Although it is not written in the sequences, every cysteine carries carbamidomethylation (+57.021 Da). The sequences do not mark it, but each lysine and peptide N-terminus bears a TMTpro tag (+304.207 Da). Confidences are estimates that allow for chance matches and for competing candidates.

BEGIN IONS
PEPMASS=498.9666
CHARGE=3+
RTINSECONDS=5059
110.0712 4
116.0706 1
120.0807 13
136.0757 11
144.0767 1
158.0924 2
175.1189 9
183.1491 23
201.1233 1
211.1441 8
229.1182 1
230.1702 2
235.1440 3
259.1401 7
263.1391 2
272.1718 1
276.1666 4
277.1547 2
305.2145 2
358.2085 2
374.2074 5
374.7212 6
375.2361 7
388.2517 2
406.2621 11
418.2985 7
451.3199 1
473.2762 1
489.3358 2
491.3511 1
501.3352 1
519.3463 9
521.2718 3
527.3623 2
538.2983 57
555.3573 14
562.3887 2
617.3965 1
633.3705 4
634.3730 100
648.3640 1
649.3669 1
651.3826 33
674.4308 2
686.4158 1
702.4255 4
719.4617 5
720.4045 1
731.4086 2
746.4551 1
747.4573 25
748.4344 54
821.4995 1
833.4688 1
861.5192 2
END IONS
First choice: TLDLPIYVTR, 99%
Mods: only the fixed ones
Backbone bonds with an ion: 9 of 9
Taxon: Rattus norvegicus
Observed mass: 1493.878 Da
Stretches of unproven order: none
Peak annotations:
  136.0757 imm(Y)
  158.0924 y1-NH3
  175.1189 y1
  183.1491 LP-CO internal
  201.1233 VT internal
  211.1441 LP internal
  229.1182 LD internal
  235.1440 YV-CO internal
  259.1401 y2-NH3
  263.1391 YV internal
  276.1666 y2
  277.1547 IY internal
  305.2145 intact tag
  358.2085 y3-NH3
  374.2074 PIY internal
  374.7212 y6^2
  375.2361 y3
  406.2621 b1
  473.2762 PIYV internal
  491.3511 a2
  501.3352 b2-H2O
  519.3463 b2
  521.2718 y4-NH3
  538.2983 y4
  633.3705 y5-H2O
  634.3730 b3
  651.3826 y5
  719.4617 a4
  731.4086 y6-NH3
  747.4573 b4
  748.4344 y6
  861.5192 y7

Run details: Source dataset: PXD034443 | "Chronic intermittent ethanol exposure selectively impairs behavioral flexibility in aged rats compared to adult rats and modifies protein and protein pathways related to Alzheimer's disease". The sample under study is from Rattus norvegicus. Digestion was done with trypsin. For these measurements the instrument was Q Exactive HF.